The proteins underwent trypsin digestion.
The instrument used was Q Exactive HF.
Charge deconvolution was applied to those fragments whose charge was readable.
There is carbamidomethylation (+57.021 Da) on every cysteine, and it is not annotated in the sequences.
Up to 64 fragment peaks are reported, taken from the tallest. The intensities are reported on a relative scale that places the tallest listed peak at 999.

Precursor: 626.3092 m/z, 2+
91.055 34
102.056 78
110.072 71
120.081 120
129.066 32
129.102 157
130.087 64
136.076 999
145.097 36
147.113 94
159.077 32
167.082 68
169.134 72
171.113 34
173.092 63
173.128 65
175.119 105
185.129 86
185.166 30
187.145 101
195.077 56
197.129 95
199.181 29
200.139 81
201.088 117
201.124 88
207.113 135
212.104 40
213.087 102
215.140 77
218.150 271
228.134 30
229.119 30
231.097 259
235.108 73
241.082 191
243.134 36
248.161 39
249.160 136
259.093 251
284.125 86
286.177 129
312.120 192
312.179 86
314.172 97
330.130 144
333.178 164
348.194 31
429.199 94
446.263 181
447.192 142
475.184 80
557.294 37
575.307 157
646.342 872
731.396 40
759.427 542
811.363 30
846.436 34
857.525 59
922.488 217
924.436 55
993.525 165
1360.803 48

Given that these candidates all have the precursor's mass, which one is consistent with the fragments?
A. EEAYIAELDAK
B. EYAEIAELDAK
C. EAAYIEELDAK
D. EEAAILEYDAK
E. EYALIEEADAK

A, sequence EEAYIAELDAK.

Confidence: 0.99
Identified fragments: 147.113 y1 | 218.150 y2 | 333.178 y3 | 446.263 y4 | 575.307 y5 | 646.342 y6 | 759.427 y7 | 922.488 y8 | 993.525 y9 | 259.093 b2 | 330.130 b3 | 129.102 y1-H2O | 130.087 y1-NH3 | 200.139 y2-H2O | 201.124 y2-NH3 | 557.294 y5-H2O | 241.082 b2-H2O | 312.120 b3-H2O | 475.184 b4-H2O | 102.056 a1 | 231.097 a2 | 173.092 int. EA-CO | 185.129 int. IA | 201.088 int. EA | 207.113 int. AY-CO | 215.140 int. EL-CO | 229.119 int. LD | 235.108 int. AY | 243.134 int. EL | 314.172 int. IAE | 348.194 int. AYI | 429.199 int. AELD | 136.076 immonium Y